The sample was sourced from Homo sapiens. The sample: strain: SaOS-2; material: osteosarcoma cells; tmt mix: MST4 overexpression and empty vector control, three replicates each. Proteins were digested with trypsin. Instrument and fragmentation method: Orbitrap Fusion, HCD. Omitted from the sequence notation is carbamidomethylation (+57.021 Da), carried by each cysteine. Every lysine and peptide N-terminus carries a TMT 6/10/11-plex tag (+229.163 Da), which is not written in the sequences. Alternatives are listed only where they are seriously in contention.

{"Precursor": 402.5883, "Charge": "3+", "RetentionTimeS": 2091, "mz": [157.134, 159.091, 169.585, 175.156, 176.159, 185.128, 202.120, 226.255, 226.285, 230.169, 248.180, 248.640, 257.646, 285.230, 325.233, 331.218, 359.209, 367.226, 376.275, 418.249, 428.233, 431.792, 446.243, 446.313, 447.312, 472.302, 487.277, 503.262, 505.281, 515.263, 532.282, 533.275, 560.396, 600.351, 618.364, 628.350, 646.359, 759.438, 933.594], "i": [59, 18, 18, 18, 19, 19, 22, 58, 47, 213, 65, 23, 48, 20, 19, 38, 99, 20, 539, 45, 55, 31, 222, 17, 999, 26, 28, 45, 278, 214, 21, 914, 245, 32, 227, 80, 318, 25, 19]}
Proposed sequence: ESSILAK, toss-up; or ESSLLAK, toss-up
Leucine and isoleucine cannot be told apart here.
Neutral mass: 1204.743 Da
Peak assignments, assuming the first:
447.312	y2
533.275	b3
376.275	y1
646.359	b4
505.281	a3
560.396	y3
618.364	a4
446.243	b2
515.263	b3-H2O
230.169	intact tag
359.209	b1
628.350	b4-H2O
157.134	internal-LA-CO
428.233	b2-H2O
418.249	a2
331.218	a1
759.438	b5
185.128	internal-LA